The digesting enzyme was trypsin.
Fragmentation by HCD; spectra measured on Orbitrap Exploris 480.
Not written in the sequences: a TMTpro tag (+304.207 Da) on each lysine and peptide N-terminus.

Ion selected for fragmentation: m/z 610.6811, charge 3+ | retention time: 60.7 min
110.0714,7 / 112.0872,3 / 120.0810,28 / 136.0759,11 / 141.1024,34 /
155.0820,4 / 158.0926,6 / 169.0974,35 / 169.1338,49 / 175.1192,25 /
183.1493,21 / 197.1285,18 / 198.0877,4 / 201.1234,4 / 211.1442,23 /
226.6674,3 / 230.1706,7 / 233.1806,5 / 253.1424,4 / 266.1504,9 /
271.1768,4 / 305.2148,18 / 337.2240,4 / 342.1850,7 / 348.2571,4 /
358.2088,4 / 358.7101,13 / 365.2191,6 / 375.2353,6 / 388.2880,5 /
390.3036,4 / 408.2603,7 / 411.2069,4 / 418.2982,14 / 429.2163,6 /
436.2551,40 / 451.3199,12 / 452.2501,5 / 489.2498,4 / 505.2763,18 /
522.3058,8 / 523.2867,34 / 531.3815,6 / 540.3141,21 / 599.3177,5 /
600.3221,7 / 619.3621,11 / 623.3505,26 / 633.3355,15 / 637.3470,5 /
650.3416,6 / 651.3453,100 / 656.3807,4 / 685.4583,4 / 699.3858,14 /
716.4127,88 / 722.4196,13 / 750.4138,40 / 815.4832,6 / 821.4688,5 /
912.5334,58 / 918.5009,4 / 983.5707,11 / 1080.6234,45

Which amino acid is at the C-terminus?
R, arginine.

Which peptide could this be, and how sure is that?
MSQVPAPVPLMSLR
Chance of being right: 99%
Alternative assignments: none found

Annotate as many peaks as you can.
b3+ = 651.3453, y6+ = 716.4127, y8+ = 912.5334, internal VP-CO = 169.1338, y10+ = 1080.6234, b4+ = 750.4138, b1+ = 436.2551, internal PA = 169.0974, b2+ = 523.2867, internal PA-CO = 141.1024, a3+ = 623.3505, y1+ = 175.1192, internal PL = 211.1442, internal PL-CO = 183.1493, b2-H2O+ = 505.2763, cleaved tag = 305.2148, internal VP = 197.1285, b3-H2O+ = 633.3355, y6-NH3+ = 699.3858, a4+ = 722.4196, y6++ = 358.7101, y9+ = 983.5707, y5+ = 619.3621, internal PAP = 266.1504, a1+ = 408.2603, internal PLM = 342.1850, y3+ = 375.2353, y7+ = 815.4832, y1-NH3+ = 158.0926, internal PLMS = 429.2163, internal VPAP = 365.2191, b6+ = 918.5009, y4-NH3+ = 489.2498, y2-NH3+ = 271.1768, y3-NH3+ = 358.2088, internal SL = 201.1234, immonium R-NH3 = 112.0872

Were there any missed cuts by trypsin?
No site was missed.

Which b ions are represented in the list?
b1, b2, b3, b4 and b6.

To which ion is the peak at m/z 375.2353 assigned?
The peak at m/z 375.2353 is y3+: the last 3 residues (SLR), charge 1+.